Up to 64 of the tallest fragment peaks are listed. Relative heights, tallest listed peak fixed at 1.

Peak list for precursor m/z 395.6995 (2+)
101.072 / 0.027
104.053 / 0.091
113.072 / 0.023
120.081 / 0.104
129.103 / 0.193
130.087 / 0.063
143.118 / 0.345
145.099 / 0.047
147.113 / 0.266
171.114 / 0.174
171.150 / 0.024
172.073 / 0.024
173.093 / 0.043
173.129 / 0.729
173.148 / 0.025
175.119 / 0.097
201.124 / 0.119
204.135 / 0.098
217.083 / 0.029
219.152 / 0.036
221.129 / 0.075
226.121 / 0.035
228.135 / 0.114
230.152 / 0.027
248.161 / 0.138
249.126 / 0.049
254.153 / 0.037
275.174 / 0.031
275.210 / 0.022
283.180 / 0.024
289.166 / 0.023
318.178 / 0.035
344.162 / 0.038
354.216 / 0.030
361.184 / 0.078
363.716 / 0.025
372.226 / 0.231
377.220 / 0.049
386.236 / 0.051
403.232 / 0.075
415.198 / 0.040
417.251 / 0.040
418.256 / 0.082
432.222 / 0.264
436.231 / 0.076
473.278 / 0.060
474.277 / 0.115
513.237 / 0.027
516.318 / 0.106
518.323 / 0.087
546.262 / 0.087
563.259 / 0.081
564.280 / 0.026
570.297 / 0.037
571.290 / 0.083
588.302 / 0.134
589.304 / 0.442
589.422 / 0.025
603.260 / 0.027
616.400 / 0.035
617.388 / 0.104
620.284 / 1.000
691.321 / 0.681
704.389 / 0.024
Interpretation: VAGMAGER - very strong
Monoisotopic mass: 789.3803 Da
Intensity explained: 41%
Bond coverage: 6 of 7
Protein: Purine nucleoside phosphorylase (deoD, Q729W7)
Protein positions: 255-262
Species: Nitratidesulfovibrio vulgaris
Interpreted peaks: 175.119 -> y1 | 361.184 -> y3 | 432.222 -> y4 | 563.259 -> y5 | 620.284 -> y6 | 691.321 -> y7 | 171.114 -> b2 | 228.135 -> b3 | 344.162 -> y3-NH3 | 415.198 -> y4-NH3 | 603.260 -> y6-NH3 | 143.118 -> a2 | 104.053 -> Imm-M

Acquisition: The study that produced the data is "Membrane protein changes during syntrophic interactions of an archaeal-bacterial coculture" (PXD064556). Species in the dataset: Nitratidesulfovibrio vulgaris str. Hildenborough and Methanococcus maripaludis S2. Conditions of this sample: material: whole cells; medium: CCMA medium, anaerobic, 37 °C; time: stationary phase. Peptides were produced with trypsin as the protease. Spectra were recorded on Orbitrap Exploris 480 using HCD fragmentation.